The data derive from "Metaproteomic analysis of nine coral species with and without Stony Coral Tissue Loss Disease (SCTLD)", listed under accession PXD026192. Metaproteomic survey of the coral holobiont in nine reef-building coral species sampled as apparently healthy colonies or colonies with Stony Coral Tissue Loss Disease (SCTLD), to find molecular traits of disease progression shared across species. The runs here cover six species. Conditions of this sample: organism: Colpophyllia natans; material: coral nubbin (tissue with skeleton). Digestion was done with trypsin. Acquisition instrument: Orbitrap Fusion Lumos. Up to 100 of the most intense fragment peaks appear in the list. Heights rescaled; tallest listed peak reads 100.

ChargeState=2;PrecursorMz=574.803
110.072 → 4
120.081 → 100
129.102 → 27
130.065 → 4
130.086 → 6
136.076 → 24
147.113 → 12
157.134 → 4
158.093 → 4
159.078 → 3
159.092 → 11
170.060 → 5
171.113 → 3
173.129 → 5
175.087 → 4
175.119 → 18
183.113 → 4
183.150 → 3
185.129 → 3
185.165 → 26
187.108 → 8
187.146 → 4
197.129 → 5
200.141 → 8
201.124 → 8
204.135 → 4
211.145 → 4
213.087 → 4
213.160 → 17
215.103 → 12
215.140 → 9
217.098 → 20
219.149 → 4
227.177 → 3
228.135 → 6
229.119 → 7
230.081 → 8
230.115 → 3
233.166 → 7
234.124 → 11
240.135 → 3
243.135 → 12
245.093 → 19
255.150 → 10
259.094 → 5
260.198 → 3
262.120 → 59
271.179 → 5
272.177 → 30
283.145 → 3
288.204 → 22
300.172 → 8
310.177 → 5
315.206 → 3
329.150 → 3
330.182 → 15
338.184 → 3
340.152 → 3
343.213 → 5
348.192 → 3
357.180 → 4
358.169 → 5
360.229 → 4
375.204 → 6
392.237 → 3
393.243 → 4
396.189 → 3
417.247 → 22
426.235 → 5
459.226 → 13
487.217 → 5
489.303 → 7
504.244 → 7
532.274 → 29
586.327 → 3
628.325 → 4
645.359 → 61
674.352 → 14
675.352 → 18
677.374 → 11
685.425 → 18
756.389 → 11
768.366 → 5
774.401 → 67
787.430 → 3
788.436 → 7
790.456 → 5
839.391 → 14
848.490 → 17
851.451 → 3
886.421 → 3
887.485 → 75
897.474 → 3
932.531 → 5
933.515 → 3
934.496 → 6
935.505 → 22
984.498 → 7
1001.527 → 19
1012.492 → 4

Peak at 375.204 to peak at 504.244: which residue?
Measured gap 129.040 versus residue mass 129.043: a match to glutamate (E).

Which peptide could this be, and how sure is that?
FNLEIDEIR, 99%

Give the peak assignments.
120.081 is immonium F; 158.093 is y1-NH3; 175.119 is y1; 200.141 is int. NL-CO; 201.124 is int. ID-CO; 215.140 is int. LE-CO; 228.135 is int. NL; 229.119 is int. ID; 234.124 is a2; 243.135 is int. LE; 245.093 is b2-NH3; 262.120 is b2; 271.179 is y2-NH3; 288.204 is y2; 357.180 is int. NLE; 375.204 is b3; 417.247 is y3; 487.217 is b4-NH3; 504.244 is b4; 532.274 is y4; 645.359 is y5; 756.389 is y6-H2O; 774.401 is y6; 887.485 is y7; 984.498 is y8-NH3; 1001.527 is y8

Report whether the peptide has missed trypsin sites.
No missed cleavages.

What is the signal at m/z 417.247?
The ion y3 gives the peak at m/z 417.247; it corresponds to the last 3 residues (EIR), charge 1+.